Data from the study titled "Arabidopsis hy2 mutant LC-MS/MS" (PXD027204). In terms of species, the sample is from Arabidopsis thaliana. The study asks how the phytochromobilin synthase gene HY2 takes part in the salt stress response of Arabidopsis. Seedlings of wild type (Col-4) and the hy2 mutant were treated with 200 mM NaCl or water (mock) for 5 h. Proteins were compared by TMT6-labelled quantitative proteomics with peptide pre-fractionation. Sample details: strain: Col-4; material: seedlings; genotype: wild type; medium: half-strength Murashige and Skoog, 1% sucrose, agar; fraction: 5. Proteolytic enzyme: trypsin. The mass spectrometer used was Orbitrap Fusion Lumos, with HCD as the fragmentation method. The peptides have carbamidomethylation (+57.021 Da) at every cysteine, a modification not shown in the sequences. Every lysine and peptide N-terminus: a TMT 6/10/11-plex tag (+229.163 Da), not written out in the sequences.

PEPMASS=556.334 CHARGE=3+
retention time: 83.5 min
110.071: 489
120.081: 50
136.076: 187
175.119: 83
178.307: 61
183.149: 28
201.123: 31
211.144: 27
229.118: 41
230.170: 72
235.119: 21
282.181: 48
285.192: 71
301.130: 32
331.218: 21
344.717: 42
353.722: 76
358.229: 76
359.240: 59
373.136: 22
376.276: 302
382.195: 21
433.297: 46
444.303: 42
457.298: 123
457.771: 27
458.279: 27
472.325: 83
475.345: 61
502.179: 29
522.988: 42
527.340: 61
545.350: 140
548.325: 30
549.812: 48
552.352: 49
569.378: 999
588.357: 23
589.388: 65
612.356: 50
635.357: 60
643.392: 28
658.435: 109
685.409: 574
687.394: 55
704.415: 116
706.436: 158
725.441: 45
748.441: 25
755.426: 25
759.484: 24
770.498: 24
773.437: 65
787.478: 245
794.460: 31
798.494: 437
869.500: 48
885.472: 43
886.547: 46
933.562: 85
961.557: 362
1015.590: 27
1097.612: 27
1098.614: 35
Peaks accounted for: imm H (110.071), imm Y (136.076), y1 (175.119), int(PL-CO) (183.149), int(ID-CO) (201.123), int(PL) (211.144), int(ID) (229.118), whole tag (230.170), int(HP) (235.119), int(PLA) (282.181), y5^2+ (285.192), int(YH) (301.130), y6^2+ (353.722), b1 (358.229), y3 (359.240), b2 (457.298), y4 (472.325), b7^2+ (549.812), y5-NH3 (552.352), y5 (569.378), b4 (685.409), y6 (706.436), a5 (770.498), b5 (798.494), y7 (869.500), a6 (933.562), b6 (961.557), y9 (1097.612), b7 (1098.614)
Peptide: QVIDLYHPLALR
Certainty: 0.99
PTMs: only the fixed ones | Molecular formula: C75[13C]4H128N19[15N]O19 | Explained intensity: 68% | Backbone bonds with an ion: 10 of 11 | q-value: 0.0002 | Order taken from the database: A10-L11